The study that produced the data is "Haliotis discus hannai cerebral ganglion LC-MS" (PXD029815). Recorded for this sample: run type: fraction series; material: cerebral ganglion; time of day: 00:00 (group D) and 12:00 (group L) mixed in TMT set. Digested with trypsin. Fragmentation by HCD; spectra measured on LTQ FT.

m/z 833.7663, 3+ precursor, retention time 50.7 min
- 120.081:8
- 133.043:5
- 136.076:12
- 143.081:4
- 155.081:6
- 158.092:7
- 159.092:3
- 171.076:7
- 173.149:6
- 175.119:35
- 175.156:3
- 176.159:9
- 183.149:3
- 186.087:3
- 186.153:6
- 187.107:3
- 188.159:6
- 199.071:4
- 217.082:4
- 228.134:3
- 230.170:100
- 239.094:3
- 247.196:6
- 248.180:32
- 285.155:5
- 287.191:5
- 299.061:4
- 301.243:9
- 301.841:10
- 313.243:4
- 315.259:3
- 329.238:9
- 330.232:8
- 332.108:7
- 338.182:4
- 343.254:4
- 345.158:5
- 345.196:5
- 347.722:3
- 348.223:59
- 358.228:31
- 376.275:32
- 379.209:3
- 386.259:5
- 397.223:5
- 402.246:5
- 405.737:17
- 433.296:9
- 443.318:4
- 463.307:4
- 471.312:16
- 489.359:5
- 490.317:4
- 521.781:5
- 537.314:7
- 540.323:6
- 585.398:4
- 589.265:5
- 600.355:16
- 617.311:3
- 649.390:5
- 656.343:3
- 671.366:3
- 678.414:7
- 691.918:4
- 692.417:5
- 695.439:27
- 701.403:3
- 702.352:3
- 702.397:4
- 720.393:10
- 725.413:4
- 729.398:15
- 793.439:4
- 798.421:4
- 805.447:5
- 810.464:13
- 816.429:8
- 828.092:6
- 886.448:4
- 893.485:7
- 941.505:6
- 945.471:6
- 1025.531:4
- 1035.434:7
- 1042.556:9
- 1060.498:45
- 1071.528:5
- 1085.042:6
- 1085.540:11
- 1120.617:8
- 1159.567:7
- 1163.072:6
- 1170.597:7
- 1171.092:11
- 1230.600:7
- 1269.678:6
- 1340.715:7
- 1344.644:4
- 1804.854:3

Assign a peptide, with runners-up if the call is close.
#1 [TMT6plex]-QIEESEDVANLTMN[Deamidated]K[TMT6plex]YR: very high, 99%

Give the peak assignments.
136.076 imm. Y; 158.092 y(1)-NH3; 175.119 y(1); 186.087 internal AN; 199.071 internal ES-H2O; 217.082 internal ES; 228.134 internal NL; 230.170 whole tag; 285.155 internal VAN; 330.232 a(1); 332.108 internal SED; 338.182 y(2); 348.223 y(3)(2+); 358.228 b(1); 397.223 y(4)-NH3(2+); 405.737 y(4)(2+); 443.318 a(2); 471.312 b(2); 521.781 y(6)(2+); 600.355 b(3); 678.414 y(3)-NH3; 695.439 y(3); 701.403 a(4); 720.393 y(10)(2+); 729.398 b(4); 793.439 y(4)-NH3; 798.421 b(5)-H2O; 810.464 y(4); 816.429 b(5); 828.092 prec-NH3(3+); 941.505 y(5); 945.471 b(6); 1025.531 y(6)-NH3; 1042.556 y(6); 1060.498 b(7); 1071.528 y(16)(2+); 1159.567 b(8); 1230.600 b(9); 1269.678 y(8); 1340.715 y(9); 1344.644 b(10); 1804.854 b(14)

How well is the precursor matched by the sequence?
The deviation from the calculated m/z of 833.7649 is +1.7 ppm.